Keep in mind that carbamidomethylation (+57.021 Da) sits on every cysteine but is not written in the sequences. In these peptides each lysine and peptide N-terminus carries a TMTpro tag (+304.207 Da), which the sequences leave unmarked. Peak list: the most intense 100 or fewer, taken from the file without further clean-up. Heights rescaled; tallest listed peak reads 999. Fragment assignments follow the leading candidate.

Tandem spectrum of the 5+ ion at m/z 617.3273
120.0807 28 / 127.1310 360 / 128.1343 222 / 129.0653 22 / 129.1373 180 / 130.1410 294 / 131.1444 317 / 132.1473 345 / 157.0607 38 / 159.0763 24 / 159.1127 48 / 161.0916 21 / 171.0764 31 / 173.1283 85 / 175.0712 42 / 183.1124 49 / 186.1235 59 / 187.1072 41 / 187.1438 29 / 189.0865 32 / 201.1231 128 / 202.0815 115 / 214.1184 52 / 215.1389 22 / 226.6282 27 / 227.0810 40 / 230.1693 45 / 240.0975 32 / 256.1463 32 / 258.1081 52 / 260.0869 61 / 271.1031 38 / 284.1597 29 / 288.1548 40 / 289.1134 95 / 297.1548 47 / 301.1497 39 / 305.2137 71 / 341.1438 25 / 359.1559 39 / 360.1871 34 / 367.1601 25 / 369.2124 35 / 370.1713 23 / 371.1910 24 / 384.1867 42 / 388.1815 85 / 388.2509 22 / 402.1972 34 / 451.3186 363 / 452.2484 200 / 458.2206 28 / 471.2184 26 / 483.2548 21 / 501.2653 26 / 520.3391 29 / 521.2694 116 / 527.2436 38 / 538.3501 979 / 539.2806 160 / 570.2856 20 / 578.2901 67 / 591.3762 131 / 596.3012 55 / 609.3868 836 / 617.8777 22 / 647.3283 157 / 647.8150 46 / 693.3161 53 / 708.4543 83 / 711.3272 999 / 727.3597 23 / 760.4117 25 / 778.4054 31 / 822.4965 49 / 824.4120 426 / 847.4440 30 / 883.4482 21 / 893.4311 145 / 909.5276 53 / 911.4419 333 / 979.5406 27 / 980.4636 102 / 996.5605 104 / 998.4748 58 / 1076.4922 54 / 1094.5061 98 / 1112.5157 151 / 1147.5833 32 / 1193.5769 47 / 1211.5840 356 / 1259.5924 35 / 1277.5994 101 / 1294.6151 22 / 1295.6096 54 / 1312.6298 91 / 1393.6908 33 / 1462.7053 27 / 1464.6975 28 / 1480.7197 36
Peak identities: y1 (451.32), y2 (538.35), y3 (609.39), y4 (708.45), y5 (822.50), y6 (909.53), y7 (996.56), b1 (452.25), b2 (539.28), b3 (596.30), b4 (711.33), b5 (824.41), b6 (911.44), b7 (998.47), b8 (1112.52), b9 (1211.58), b10 (1312.63), y2-H2O (520.34), y3-H2O (591.38), y7-NH3 (979.54), b2-H2O (521.27), b3-H2O (578.29), b4-CH4SO (647.33), b4-H2O (693.32), b5-CH4SO (760.41), b6-CH4SO (847.44), b6-H2O (893.43), b7-H2O (980.46), b8-H2O (1094.51), b9-CH4SO (1147.58), b9-H2O (1193.58), b10-H2O (1294.62), b10-NH3 (1295.61), b11-H2O (1393.69), b12-H2O (1480.72), a6 (883.45), SS-H2O internal (157.06), AS internal (159.08), VS-CO internal (159.11), TS-CO internal (161.09), TS-H2O internal (171.08), LS-CO internal (173.13), SS internal (175.07), LS-H2O internal (183.11), NV-CO internal (186.12), VS internal (187.11), TI-CO internal (187.14), TS internal (189.09), LS internal (201.12), SN internal (202.08), NV internal (214.12), TI internal (215.14), SGD internal (260.09), SSN-H2O internal (271.10), LSS internal (288.15), SSN internal (289.11), SNV internal (301.15), SSNV internal (388.18), LSSN internal (402.20), intact tag (305.21), tag reporter (127.13), tag reporter (128.13), tag reporter (129.14), tag reporter (130.14), tag reporter (131.14), tag reporter (132.15)
Call: M(ox)SGDLSSNVTVSVTSSTISSNVASK (prob. 99%)
Error: +0.1 ppm; Bond coverage: 17 of 24; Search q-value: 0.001; Source protein: Keratin, type II cytoskeletal 2 epidermal (KRT2, P35908); Protein positions: 491-515; Taxon: Homo sapiens; Neutral mass: 3081.600 Da

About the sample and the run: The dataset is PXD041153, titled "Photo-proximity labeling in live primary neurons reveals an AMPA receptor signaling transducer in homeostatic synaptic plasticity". Sample: Rattus norvegicus. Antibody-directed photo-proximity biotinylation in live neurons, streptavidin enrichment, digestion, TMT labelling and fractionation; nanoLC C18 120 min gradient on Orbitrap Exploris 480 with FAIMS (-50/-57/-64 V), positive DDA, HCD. Sample details: material: primary neurons. The proteins were cleaved with trypsin. The instrument was Orbitrap Exploris 480. Charge deconvolution was applied to those fragments whose charge was readable.